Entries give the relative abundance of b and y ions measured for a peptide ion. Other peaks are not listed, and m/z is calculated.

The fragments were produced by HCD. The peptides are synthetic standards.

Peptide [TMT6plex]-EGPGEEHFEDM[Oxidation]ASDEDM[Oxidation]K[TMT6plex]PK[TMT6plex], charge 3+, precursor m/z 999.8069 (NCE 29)
{359.21, 60} = b1
{376.28, 27} = y1
{416.23, 28} = b2
{473.33, 100} = y2
{483.23, 29} = b7(2+)
{489.31, 93} = y4(2+)
{546.83, 18} = y5(2+)
{556.76, 15} = b8(2+)
{611.35, 50} = y6(2+)
{621.29, 16} = b9(2+)
{668.86, 17} = y7(2+)
{678.80, 33} = b10(2+)
{699.35, 46} = b5
{712.38, 16} = y8(2+)
{747.90, 15} = y9(2+)
{752.32, 19} = b11(2+)
{787.84, 18} = b12(2+)
{821.42, 18} = y10(2+)
{828.39, 53} = b6
{888.86, 12} = b14(2+)
{965.45, 35} = b7
{1010.90, 13} = b16(2+)
{1085.51, 13} = y14(2+)
{1241.56, 30} = b9
{1356.59, 91} = b10
{1776.72, 21} = b14

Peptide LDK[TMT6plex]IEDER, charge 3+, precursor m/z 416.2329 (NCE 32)
{175.12, 46} = y1
{229.12, 25} = b2
{293.69, 12} = b3(2+)
{304.16, 100} = y2
{419.19, 28} = y3
{509.79, 41} = y6(2+)
{548.23, 62} = y4
{567.30, 59} = y7(2+)
{586.38, 54} = b3
{661.32, 19} = y5

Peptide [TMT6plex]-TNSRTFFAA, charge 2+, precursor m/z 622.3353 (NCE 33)
{161.09, 35} = y2
{308.16, 10} = y3
{331.22, 22} = b1
{344.70, 33} = b4(2+)
{395.22, 21} = b5(2+)
{445.26, 11} = b2
{468.76, 18} = b6(2+)
{542.29, 67} = b7(2+)
{556.28, 3} = y5
{577.81, 100} = b8(2+)
{799.41, 8} = y7
{913.45, 18} = y8
{936.51, 6} = b6
{1083.58, 5} = b7